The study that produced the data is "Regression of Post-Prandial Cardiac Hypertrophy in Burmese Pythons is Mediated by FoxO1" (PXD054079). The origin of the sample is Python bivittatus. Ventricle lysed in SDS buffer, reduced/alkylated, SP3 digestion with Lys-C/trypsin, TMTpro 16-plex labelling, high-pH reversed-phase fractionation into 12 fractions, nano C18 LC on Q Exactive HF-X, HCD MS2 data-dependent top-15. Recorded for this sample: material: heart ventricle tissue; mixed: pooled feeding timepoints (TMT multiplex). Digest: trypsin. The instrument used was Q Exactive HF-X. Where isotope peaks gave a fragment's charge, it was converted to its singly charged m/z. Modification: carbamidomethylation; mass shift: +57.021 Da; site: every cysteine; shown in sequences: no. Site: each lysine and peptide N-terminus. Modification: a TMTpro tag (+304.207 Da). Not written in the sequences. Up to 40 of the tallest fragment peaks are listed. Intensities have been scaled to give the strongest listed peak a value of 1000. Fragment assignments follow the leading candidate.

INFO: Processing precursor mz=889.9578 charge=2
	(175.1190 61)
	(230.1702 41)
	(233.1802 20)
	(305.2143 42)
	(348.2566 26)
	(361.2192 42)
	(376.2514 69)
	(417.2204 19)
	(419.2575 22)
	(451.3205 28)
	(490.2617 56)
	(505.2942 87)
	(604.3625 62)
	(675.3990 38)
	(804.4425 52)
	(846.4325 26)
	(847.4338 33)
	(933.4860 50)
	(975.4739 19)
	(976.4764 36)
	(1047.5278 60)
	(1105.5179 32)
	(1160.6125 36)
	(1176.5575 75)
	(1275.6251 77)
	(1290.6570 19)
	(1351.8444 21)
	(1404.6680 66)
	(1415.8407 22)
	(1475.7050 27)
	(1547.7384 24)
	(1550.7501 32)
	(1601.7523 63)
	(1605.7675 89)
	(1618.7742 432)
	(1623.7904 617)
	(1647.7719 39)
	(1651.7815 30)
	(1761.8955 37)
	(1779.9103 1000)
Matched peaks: 175.1190 y1, 361.2192 y3, 490.2617 y4, 846.4325 y7, 975.4739 y8, 376.2514 b1, 505.2942 b2, 604.3625 b3, 675.3990 b4, 804.4425 b5, 933.4860 b6, 1047.5278 b7, 1160.6125 b8, 348.2566 a1, 305.2143 cleaved tag
Leading candidate: AEVAEENIEEVSR
Assignment confidence: 0.99
Modifications: only the fixed ones
Chemical formula: C68[13C]7H124N18[15N]2O29
Theoretical neutral mass: 1777.9019 Da
Precursor mass error: -0.5 ppm
Share of listed intensity explained: 20%
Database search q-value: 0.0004
Source protein: Chloride channel CLIC-like protein 1 (CLCC1, A0A9F2R2P2)
Protein positions: 96-108